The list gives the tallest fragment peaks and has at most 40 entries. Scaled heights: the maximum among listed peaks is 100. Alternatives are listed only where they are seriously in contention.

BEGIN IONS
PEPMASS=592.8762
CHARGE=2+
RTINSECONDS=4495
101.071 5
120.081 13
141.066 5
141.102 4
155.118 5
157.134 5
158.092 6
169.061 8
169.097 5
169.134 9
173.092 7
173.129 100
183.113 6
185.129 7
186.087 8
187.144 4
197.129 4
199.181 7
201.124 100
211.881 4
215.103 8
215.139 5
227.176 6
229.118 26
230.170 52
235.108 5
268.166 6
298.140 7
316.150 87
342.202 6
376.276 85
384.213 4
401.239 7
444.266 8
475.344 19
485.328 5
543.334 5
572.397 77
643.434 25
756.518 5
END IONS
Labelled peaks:
376.276 → y(1)+
475.344 → y(2)+
572.397 → y(3)+
643.434 → y(4)+
756.518 → y(5)+
201.124 → b(2)+
316.150 → b(3)+
183.113 → b(2)-H2O+
298.140 → b(3)-H2O+
173.129 → a(2)+
141.102 → internal AP-CO
157.134 → internal LA-CO
169.097 → internal AP
169.134 → internal PV-CO
185.129 → internal LA
197.129 → internal PV
199.181 → internal IL-CO
215.103 → internal VD
227.176 → internal IL
229.118 → internal DI
268.166 → internal APV
342.202 → internal DIL
230.170 → intact tag
Possible sequences:
#1 TVDILAPVK(+229.16) (almost certain, 99%)
Mods: a TMT 6/10/11-plex tag on K9; Chemical formula: C52[13C]4H98N11[15N]O15; Theoretical neutral mass: 1183.7379 Da; Share of listed intensity explained: 86%; Cleavages seen: 7 of 8; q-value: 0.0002; Stretches of unproven order: T1-V2

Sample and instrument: Taxon: Drosophila melanogaster. Sample details: material: whole embryos; time: 3-5 h after egg laying (post-MZT); extract: iPOND streptavidin pull-down of EdU-labelled nascent chromatin; multiplexed conditions: EdU pulse and thymidine chase replicates. Proteolysis was carried out with trypsin. Precursors were fragmented using HCD.